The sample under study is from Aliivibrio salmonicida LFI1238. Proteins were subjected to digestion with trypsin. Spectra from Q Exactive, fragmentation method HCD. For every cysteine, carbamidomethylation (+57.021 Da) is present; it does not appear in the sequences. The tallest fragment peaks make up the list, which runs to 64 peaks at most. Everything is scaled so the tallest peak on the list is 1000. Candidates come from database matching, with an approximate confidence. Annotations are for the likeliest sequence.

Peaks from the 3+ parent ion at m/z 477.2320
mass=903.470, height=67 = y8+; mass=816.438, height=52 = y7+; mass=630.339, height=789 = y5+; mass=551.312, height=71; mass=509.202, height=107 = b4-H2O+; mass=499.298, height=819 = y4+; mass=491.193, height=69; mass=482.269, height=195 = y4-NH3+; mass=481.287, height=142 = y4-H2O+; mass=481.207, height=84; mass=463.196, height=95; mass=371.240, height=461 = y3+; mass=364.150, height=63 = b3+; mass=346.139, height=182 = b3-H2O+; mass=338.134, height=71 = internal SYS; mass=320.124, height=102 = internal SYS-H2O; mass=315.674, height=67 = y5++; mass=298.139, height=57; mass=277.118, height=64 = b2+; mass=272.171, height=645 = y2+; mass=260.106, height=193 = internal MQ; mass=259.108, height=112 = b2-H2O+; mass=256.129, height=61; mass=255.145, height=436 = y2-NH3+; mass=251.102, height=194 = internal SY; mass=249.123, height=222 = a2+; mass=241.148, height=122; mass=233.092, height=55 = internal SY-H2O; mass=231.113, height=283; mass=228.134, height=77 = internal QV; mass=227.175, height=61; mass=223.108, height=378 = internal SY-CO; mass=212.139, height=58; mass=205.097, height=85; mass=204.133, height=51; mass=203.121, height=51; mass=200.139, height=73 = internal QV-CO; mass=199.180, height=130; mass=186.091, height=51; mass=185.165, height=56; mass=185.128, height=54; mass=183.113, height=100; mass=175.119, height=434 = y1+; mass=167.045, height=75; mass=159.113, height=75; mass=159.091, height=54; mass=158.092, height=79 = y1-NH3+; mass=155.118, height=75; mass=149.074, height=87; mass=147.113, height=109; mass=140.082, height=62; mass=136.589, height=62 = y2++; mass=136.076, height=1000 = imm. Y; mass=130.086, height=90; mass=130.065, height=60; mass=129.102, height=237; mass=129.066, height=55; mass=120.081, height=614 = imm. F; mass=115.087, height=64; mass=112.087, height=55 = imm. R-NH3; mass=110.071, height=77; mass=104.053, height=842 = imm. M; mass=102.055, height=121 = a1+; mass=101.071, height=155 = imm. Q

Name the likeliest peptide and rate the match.
EFSYSSVMQVPR, confident

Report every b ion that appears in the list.
b2 and b3.

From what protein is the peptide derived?
Large ribosomal subunit protein uL5 (rplE, B6EPT7), residues 19 to 30.

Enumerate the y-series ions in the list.
y1, y2, y3, y4, y5, y7 and y8.

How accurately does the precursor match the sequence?
Compared with the calculated m/z (477.2309), the error amounts to +2.4 ppm.